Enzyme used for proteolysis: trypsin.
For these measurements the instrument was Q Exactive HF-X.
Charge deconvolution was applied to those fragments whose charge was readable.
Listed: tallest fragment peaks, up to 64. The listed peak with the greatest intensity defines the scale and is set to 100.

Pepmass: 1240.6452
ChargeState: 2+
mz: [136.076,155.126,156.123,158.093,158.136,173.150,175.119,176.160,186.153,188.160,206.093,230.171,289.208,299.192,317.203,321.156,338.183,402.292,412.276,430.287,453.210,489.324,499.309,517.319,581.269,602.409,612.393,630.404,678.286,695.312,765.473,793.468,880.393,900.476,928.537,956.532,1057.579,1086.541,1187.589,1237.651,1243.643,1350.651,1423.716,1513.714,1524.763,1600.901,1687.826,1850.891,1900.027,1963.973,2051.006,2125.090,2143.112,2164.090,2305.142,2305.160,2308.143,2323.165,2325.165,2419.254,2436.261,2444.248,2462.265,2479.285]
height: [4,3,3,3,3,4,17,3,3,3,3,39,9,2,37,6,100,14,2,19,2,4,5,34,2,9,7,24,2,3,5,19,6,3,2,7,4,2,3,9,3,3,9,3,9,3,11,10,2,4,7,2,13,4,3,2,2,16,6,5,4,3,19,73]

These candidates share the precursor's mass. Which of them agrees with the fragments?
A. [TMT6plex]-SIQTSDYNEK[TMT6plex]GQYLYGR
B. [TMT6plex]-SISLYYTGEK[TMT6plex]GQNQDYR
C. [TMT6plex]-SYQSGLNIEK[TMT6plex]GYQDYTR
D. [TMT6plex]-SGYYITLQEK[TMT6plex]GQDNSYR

B

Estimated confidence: almost certain, 99%
Fragment matches: Imm-Y = 136.08 | y1-NH3 = 158.09 | y1 = 175.12 | cleaved tag = 230.17 | a1 = 289.21 | b1 = 317.20 | y2-NH3 = 321.16 | y2 = 338.18 | a2 = 402.29 | b2-H2O = 412.28 | b2 = 430.29 | y3 = 453.21 | a3 = 489.32 | b3-H2O = 499.31 | b3 = 517.32 | y4 = 581.27 | a4 = 602.41 | b4-H2O = 612.39 | b4 = 630.40 | y5-NH3 = 678.29 | y5 = 695.31 | a5 = 765.47 | b5 = 793.47 | y7 = 880.39 | a6 = 928.54 | b6 = 956.53 | b7 = 1057.58 | y8 = 1237.65 | b9 = 1243.64 | y10 = 1423.72 | y11 = 1524.76 | b10 = 1600.90 | y12 = 1687.83 | y13 = 1850.89 | b13 = 1900.03 | y14 = 1963.97 | y15 = 2051.01 | b15-H2O = 2125.09 | b15 = 2143.11 | y16 = 2164.09